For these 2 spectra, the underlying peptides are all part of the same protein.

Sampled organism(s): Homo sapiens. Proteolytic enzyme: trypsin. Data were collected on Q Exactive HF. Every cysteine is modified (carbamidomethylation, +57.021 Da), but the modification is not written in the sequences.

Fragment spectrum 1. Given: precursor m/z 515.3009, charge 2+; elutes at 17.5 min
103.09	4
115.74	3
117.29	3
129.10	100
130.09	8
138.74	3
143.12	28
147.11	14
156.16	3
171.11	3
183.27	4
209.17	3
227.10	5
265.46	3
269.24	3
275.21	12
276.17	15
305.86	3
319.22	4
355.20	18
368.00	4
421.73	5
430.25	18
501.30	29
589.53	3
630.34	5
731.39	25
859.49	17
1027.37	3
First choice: AVKTEPEKK (99%)
Ion assignments: [(129.10, "y1-H2O+"), (130.09, "y1-NH3+"), (143.12, "a2+"), (147.11, "y1+"), (171.11, "b2+"), (227.10, "EP internal"), (275.21, "y2+"), (355.20, "PEK internal"), (421.73, "y7-NH3++"), (430.25, "y7++"), (501.30, "y4+"), (630.34, "y5+"), (731.39, "y6+"), (859.49, "y7+")]

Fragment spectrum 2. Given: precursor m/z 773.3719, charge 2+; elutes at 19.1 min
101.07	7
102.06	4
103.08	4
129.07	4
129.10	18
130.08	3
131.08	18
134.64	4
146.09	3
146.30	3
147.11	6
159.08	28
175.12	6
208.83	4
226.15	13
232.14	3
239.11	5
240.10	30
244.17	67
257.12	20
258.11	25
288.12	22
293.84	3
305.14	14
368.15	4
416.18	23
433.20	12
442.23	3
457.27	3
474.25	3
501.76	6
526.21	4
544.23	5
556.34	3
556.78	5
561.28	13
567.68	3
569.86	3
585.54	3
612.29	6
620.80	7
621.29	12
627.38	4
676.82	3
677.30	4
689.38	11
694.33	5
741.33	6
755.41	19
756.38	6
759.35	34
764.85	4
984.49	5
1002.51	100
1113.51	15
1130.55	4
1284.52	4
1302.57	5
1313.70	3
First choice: SAEQQPSEKSTEPK (99%)
Ion assignments: [(101.07, "immonium Q"), (102.06, "immonium E"), (129.10, "y1-H2O+"), (130.08, "y1-NH3+"), (131.08, "a2+"), (147.11, "y1+"), (159.08, "b2+"), (226.15, "y2-H2O+"), (240.10, "EQ-H2O internal"), (244.17, "y2+"), (257.12, "QQ internal"), (258.11, "EQ internal"), (288.12, "b3+"), (416.18, "b4+"), (442.23, "PSEK internal"), (474.25, "y4+"), (501.76, "y9++"), (526.21, "b5-H2O+"), (544.23, "b5+"), (556.78, "y10-H2O++"), (561.28, "y5+"), (620.80, "y11-H2O++"), (621.29, "y11-NH3++"), (689.38, "y6+"), (694.33, "y12++"), (764.85, "parent-NH3++"), (984.49, "y9-H2O+"), (1002.51, "y9+"), (1113.51, "y10-NH3+"), (1130.55, "y10+"), (1302.57, "b12+")]

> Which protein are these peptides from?
Calpastatin (CAST, P20810).

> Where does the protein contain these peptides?
AVKTEPEKK (30-38), SAEQQPSEKSTEPK (87-100).

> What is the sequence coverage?
3% of the protein: 23 of 708 residues.